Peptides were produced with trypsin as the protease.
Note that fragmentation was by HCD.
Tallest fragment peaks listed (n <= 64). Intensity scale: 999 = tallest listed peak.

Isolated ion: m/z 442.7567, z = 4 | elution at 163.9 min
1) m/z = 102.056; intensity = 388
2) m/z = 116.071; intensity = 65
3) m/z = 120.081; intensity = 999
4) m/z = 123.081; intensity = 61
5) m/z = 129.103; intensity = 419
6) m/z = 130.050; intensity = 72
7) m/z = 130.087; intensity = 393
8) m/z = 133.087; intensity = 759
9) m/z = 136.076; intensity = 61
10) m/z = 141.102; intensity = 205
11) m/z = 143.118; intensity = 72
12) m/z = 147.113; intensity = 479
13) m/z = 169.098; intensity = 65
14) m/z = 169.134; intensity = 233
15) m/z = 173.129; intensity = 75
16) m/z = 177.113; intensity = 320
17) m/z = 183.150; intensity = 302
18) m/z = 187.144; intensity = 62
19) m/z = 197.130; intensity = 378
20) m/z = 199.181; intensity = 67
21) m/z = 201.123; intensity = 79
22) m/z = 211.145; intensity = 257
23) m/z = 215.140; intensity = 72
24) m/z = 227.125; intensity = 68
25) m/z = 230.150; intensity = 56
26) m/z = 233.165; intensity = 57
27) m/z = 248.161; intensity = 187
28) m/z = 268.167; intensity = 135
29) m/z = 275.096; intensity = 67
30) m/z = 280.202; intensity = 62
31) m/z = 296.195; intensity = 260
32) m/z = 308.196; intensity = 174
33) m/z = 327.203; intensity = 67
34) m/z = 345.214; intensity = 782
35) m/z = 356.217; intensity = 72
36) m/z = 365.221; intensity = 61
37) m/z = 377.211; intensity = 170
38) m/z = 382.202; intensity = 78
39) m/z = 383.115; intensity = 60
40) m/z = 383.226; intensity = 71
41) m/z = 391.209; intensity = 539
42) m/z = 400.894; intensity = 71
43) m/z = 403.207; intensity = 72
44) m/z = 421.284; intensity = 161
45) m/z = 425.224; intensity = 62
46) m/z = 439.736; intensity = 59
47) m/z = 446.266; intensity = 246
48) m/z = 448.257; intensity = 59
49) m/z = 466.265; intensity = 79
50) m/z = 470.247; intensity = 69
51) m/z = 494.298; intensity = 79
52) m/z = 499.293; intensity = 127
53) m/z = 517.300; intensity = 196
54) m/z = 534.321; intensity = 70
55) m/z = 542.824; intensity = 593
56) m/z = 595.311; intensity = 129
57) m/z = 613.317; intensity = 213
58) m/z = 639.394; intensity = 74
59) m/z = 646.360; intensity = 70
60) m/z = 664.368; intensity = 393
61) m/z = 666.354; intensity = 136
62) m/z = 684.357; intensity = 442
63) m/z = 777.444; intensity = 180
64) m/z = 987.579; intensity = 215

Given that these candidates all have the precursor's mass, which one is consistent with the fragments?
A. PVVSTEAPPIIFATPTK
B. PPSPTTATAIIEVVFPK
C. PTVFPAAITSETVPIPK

A fits best. Series b and y, matched ions: 15 for A, 1 for B and 2 for C.

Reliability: firm, 99%
Peak assignments: immonium E (102.056); y2-NH3++ (116.071); immonium F (120.081); y1-H2O (129.103); y1-NH3 (130.087); internal-AP-CO (141.102); y1 (147.113); internal-AP (169.098); a2 (169.134); internal-PI-CO (183.150); b2 (197.130); internal-PI (211.145); y2-H2O (230.150); y2 (248.161); b3 (296.195); internal-PPI (308.196); y3-H2O (327.203); y3 (345.214); b4-H2O (365.221); b4 (383.226); internal-PPII (421.284); y4 (446.266); b5-H2O (466.265); y9++ (494.298); y5-H2O (499.293); y5 (517.300); y10-NH3++ (534.321); y10++ (542.824); b6-H2O (595.311); b6 (613.317); y6-H2O (646.360); y6 (664.368); b7-H2O (666.354); b7 (684.357); y7 (777.444); y9 (987.579)